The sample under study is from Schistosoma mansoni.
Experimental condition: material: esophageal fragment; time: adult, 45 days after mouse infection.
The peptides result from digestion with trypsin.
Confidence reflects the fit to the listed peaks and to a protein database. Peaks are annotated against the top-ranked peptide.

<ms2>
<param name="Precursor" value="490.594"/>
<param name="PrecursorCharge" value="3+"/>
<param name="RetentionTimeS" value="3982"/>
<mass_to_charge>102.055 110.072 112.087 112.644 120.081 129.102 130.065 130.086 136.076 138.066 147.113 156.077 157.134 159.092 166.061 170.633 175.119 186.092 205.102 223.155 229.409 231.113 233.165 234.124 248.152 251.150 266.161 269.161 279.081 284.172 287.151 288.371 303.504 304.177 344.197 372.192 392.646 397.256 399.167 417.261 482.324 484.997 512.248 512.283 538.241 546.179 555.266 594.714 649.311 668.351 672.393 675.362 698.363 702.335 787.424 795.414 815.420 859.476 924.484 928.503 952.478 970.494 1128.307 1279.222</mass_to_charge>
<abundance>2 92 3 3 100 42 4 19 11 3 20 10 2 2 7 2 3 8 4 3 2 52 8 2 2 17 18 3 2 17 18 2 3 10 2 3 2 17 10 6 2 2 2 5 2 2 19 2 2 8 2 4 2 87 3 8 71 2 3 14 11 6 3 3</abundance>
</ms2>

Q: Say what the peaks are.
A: 147.113: y1 +K, 284.172: y2 +H, 397.256: y3 +I, 512.283: y4 +D, 698.363: y5 +W, 795.414: y6 +P, 372.192: b3 +(-17.03)-QFL, 675.362: b5 +FR, 129.102: y1-H2O, 130.086: y1-NH3, 266.161: y2-H2O, 231.113: a2, 344.197: a3, 223.155: internal IH-CO, 251.150: internal IH, 304.177: internal FR, 399.167: internal PWD, 417.261: internal LFR, 512.248: internal PWDI, 555.266: internal RPWD, 649.311: internal PWDIH, 110.072: Imm-H, 112.087: Imm-R-NH3, 120.081: Imm-F, 159.092: Imm-W

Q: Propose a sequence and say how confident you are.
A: (-17.03)-QFLFRPWDIHK (0.99)

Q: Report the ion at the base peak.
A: m/z 120.081: Imm-F, the immonium ion of phenylalanine.